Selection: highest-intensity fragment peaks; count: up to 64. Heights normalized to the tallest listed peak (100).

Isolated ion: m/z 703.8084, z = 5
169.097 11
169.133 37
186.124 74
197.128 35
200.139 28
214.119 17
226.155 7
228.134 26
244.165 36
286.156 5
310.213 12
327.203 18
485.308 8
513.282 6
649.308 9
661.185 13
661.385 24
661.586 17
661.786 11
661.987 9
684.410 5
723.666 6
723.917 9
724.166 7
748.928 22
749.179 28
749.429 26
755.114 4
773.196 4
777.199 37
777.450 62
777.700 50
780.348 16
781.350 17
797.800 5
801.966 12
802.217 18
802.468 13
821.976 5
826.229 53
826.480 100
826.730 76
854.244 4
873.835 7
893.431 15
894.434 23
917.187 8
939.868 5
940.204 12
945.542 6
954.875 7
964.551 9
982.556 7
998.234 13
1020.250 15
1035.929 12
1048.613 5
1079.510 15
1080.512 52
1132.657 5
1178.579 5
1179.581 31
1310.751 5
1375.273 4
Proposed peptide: NVPVITGSKDLQNVNITLRILYRPIPDQLPK
Match probability: 90%
Modified residues: none | Elemental formula: C159H268N44O45 | Explained intensity: 20% | Cleavages seen: 11 of 30 | From protein: Prohibitin 1 (Phb1, P24156) | Position in protein: 75-105 | Order not shown by the fragments: N1-V2, P3-V4, S8-K9, D10-L11, N13-I25, P26-D27, Q28-L29, P30-K31
Explained peaks:
169.097 11 ?
169.133 37 ?
186.124 74 a2
197.128 35 ?
200.139 28 ?
214.119 17 b2
226.155 7 y2-H2O
228.134 26 ?
244.165 36 y2
286.156 5 ?
310.213 12 ?
327.203 18 ?
485.308 8 y4
513.282 6 ?
649.308 9 ?
661.185 13 y29^5
661.385 24 y11-H2O++
661.586 17 ?
661.786 11 ?
661.987 9 ?
684.410 5 ?
723.666 6 ?
723.917 9 ?
724.166 7 ?
748.928 22 ?
749.179 28 ?
749.429 26 ?
755.114 4 y19+++
773.196 4 ?
777.199 37 ?
777.450 62 ?
777.700 50 ?
780.348 16 ?
781.350 17 ?
797.800 5 y20+++
801.966 12 ?
802.217 18 ?
802.468 13 ?
821.976 5 ?
826.229 53 ?
826.480 100 ?
826.730 76 ?
854.244 4 ?
873.835 7 y22+++
893.431 15 ?
894.434 23 ?
917.187 8 ?
939.868 5 ?
940.204 12 b25+++
945.542 6 y24+++
954.875 7 ?
964.551 9 y25+++
982.556 7 ?
998.234 13 y26+++
1020.250 15 ?
1035.929 12 y27+++
1048.613 5 ?
1079.510 15 ?
1080.512 52 ?
1132.657 5 ?
1178.579 5 ?
1179.581 31 ?
1310.751 5 ?
1375.273 4 ?
Probable second peptide in the scan: NIVWLMSNLC(cam)R, charge 2, m/z 703.36; its peaks: b2 228.134, b3 327.203, b4 513.282, y5 649.308, y6 780.348, y7 893.431, y8 1079.510, y9 1178.579

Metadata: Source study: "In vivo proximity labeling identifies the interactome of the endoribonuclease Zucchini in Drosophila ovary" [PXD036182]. Biological source: Drosophila melanogaster. The sample: material: ovary; extract: streptavidin-enriched biotinylated peptides. Enzyme used for proteolysis: trypsin. Instrument and fragmentation method: Orbitrap Eclipse, HCD.